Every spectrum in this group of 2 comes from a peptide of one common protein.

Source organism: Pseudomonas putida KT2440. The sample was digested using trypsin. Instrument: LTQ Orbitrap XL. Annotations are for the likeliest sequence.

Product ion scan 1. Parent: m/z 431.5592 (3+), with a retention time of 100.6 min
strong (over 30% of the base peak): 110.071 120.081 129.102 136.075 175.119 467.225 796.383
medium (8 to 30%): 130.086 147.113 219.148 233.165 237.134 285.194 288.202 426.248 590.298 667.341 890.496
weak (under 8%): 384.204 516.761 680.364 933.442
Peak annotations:
* 175.119 = y_1
* 467.225 = y_3
* 667.341 = y_5
* 796.383 = y_6
* 933.442 = y_7
* 516.761 = y_8++
* 590.298 = y_9++
* 233.165 = a_2
* 237.134 = internal VH
* 384.204 = internal FVH
* 110.071 = imm. H
* 120.081 = imm. F
* 136.075 = imm. Y
Peptide: LFVHESIYER
Estimated confidence: firm

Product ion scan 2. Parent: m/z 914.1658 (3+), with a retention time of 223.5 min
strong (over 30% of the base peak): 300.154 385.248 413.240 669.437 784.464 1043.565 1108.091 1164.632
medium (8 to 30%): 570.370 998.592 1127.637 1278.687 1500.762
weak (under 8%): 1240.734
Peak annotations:
* 570.370 = y_5
* 669.437 = y_6
* 784.464 = y_7
* 998.592 = y_9
* 1127.637 = y_10
* 1043.565 = y_19++
* 1108.091 = y_20++
* 1164.632 = y_21++
* 1278.687 = y_23++
* 300.154 = b_3
* 413.240 = b_4
* 1500.762 = b_14
Peptide: IADLLEADADRFAVLETLDVGKPIR
Estimated confidence: good

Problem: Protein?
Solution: Aldehyde dehydrogenase (aldA, Q88K06).

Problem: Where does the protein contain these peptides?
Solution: IADLLEADADRFAVLETLDVGKPIR (89-113), LFVHESIYER (304-313).

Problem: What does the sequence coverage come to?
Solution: 35 out of 503 residues (7%).